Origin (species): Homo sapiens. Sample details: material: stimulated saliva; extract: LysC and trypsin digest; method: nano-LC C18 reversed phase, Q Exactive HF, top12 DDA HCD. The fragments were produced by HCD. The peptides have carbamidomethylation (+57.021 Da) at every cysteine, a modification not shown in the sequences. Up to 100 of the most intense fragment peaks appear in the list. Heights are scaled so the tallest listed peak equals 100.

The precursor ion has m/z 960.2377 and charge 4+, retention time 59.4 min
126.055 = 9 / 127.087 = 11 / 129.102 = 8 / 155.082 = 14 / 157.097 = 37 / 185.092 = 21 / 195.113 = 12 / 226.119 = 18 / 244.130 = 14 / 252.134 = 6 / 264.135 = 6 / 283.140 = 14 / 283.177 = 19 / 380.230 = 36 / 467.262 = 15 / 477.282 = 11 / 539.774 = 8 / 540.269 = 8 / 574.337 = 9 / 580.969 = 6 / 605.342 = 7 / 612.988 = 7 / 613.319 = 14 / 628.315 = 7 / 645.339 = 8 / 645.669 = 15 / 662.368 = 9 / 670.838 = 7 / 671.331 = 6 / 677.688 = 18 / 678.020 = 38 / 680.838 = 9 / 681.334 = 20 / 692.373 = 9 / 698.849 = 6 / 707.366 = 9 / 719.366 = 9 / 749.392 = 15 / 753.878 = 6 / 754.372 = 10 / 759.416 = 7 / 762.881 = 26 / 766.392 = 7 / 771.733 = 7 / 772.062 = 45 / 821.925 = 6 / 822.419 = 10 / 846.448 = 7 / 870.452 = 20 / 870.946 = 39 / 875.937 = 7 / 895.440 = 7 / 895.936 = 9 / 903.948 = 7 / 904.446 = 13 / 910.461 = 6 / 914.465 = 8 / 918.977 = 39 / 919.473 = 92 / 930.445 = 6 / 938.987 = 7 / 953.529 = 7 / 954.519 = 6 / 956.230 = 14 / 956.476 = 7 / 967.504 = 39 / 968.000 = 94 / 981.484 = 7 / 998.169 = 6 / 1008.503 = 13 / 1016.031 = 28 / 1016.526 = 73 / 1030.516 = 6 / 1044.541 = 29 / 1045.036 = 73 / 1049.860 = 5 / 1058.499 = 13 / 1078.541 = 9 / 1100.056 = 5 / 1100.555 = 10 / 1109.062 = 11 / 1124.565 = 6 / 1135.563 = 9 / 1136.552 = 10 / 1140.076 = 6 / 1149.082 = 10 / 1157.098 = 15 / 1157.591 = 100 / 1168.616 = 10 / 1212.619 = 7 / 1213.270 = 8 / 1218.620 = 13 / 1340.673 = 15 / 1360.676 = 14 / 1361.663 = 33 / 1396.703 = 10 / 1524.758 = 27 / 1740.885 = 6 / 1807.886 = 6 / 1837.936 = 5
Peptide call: SPPGKPQGPPPQGGNQPQGPPPPPGKPQ[+0.9840]GPPQQGGNRPQ (0.95)
Elemental formula: C167H257N53O52; Monoisotopic mass: 3836.9095 Da; Precursor error: +3.2 ppm; Matched intensity: 71%; Backbone bonds with an ion: 22 of 38; From protein: Basic salivary proline-rich protein 1 (PRB1, P04280); Position in protein: 214-252; Order not fixed by the main ion series: S1-P2, P3-K5, P6-Q7, P10-Q12, G14-N15, P24-K26, P27-Q28, P31-Q33, G34-R37, P38-Q39
Fragment matches: 244.130 y2, 628.315 y6, 981.484 y9, 1078.541 y10, 539.774 y10^2, 1135.563 y11, 1361.663 y13, 681.334 y13^2, 822.419 y16^2, 1740.885 y17, 870.946 y17^2, 580.969 y17^3, 1837.936 y18, 919.473 y18^2, 968.000 y19^2, 645.669 y19^3, 1016.526 y20^2, 678.020 y20^3, 1045.036 y21^2, 1109.062 y22^2, 1157.591 y23^2, 772.062 y23^3, 998.169 y30^3, 1030.516 y31^3, 1124.565 y34^3, 1218.620 y37^3, 185.092 b2, 467.262 b5, 692.373 b7, 749.392 b8, 846.448 b9, 1168.616 b12, 613.319 b13^2, 1396.703 b15, 698.849 b15^2, 1524.758 b16, 762.881 b16^2, 903.948 b19^2, 226.119 y2-H2O, 1100.555 y22-NH3^2, 1149.082 y23-NH3^2, 264.135 b3-H2O, 753.878 b16-H2O^2, 754.372 b16-NH3^2, 895.440 b19-NH3^2, 157.097 a2, 127.087 internal-PG-CO, 155.082 internal-PG, 195.113 internal-PP, 252.134 internal-PPG, 283.140 internal-PQG, 283.177 internal-PGK, 380.230 internal-PPGK, 477.282 internal-PPGKP, 574.337 internal-PPPPGK, 605.342 internal-PPGKPQ, 895.936 b19-NH3^2 isotope, 904.446 b19^2 isotope